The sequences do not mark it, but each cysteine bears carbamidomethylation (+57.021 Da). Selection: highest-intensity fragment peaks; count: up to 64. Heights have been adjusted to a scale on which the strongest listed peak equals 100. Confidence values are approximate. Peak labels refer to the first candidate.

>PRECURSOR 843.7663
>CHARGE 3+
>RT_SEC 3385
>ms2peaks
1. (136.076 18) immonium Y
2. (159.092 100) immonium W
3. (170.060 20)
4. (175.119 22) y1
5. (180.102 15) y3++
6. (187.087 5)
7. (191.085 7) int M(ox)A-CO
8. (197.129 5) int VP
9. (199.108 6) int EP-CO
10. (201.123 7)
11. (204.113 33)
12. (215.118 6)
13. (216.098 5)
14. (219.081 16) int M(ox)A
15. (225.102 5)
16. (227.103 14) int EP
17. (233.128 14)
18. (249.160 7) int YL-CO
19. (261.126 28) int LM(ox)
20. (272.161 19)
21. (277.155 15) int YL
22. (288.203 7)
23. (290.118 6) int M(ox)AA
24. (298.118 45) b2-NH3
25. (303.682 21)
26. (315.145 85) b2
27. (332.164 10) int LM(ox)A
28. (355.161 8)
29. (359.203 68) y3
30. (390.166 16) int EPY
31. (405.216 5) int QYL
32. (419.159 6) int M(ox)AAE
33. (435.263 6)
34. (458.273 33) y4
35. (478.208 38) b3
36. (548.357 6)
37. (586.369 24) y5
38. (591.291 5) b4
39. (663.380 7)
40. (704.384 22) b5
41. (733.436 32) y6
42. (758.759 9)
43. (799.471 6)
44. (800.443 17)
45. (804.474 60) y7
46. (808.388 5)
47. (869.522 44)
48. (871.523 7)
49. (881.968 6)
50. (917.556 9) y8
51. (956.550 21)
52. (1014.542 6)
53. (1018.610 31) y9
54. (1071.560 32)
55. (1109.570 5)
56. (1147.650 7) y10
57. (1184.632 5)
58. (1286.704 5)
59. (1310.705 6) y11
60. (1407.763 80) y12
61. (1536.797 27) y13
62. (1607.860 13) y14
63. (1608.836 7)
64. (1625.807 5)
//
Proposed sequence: WQYLLM(ox)AAEPYETIAFKVPSR (confidence 0.99)
Modifications: oxidation on M6; Molecular formula: C119H177N27O32S; Error: -0.1 ppm; Share of listed intensity explained: 71%; Taxon: Homo sapiens; Measured neutral mass: 2528.277 Da; Residues the ladder does not order: W1-Q2, M6-A7, P19-S20

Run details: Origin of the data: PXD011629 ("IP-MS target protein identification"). The sample: material: SDS-PAGE gel band of immunoprecipitate; treatment: immunoprecipitation with monoclonal antibody; extract: antibody pull-down, in-gel digest. The digesting enzyme was trypsin. The peptide ions were fragmented by HCD.